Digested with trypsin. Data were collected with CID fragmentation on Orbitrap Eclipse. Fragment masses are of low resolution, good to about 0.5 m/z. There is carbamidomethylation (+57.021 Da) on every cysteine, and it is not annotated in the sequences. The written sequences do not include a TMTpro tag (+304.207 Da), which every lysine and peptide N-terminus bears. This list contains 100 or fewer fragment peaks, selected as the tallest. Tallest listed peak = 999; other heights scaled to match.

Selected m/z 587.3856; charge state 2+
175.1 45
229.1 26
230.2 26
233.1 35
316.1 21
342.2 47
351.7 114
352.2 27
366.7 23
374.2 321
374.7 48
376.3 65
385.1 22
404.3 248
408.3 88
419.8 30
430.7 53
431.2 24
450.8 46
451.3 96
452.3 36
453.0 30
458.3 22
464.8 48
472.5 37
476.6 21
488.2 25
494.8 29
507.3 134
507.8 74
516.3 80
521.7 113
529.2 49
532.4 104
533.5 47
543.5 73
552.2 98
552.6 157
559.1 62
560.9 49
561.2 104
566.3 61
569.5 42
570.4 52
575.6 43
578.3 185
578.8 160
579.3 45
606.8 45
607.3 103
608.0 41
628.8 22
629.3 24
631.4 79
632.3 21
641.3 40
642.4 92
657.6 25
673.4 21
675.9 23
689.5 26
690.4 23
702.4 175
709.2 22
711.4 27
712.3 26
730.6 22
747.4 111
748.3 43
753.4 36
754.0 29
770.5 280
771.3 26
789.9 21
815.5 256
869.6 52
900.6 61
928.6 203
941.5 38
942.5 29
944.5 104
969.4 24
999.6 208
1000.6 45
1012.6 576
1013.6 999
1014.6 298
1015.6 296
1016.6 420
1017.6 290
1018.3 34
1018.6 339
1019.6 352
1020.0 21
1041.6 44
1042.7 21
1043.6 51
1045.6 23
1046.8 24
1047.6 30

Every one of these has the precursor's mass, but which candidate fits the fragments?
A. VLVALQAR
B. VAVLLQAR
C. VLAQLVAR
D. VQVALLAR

Chosen: D (VQVALLAR).

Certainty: very high
Fragment matches: 770.5 y7 | 815.5 b5 | 404.3 b1 | 999.6 b7 | 928.6 b6 | 578.3 parent-H2O(2+) | 702.4 b4 | 532.4 b2 | 642.4 y6 | 631.4 b3 | 376.3 a1 | 533.5 b2+i | 342.2 y3-NH3 | 175.1 y1 | 1000.6 b7+i | 771.3 y7+i | 229.1 y2-NH3 | 632.3 b3+i